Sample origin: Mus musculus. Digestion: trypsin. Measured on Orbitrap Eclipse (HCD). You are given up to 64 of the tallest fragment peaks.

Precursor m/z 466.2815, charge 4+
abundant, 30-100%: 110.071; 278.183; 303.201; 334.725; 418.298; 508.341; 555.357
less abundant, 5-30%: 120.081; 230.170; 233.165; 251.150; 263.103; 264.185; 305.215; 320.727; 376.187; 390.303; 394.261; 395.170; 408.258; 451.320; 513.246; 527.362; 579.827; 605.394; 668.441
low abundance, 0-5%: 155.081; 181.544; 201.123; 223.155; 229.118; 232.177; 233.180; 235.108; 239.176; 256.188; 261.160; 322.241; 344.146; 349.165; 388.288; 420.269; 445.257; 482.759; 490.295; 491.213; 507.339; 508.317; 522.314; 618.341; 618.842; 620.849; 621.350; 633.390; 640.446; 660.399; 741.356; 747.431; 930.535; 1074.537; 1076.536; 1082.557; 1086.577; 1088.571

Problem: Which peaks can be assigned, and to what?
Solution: [(451.320, "y1"), (508.341, "y2"), (605.394, "y3"), (303.201, "y3++"), (418.298, "b1"), (555.357, "b2"), (278.183, "b2++"), (668.441, "b3"), (334.725, "b3++"), (408.258, "b4++"), (930.535, "b5"), (522.314, "b6++"), (579.827, "b7++"), (390.303, "a1"), (527.362, "a2"), (640.446, "a3"), (155.081, "internal PG"), (201.123, "internal DI-CO"), (223.155, "internal HL-CO"), (229.118, "internal DI"), (233.165, "internal LF-CO"), (235.108, "internal FD-CO"), (251.150, "internal HL"), (261.160, "internal LF"), (263.103, "internal FD"), (344.146, "internal DID"), (376.187, "internal LFD"), (491.213, "internal FDID"), (513.246, "internal HLFD"), (110.071, "immonium H"), (120.081, "immonium F"), (305.215, "intact tag")]

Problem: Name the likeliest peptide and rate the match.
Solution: (+304.21)-IHLFDIDVPGK(+304.21) 99%

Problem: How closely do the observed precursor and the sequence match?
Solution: m/z (calc) = 466.2812; error = +0.6 ppm.

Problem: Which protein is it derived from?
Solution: Omega-amidase NIT2 (Nit2, Q9JHW2), residues 113 to 123.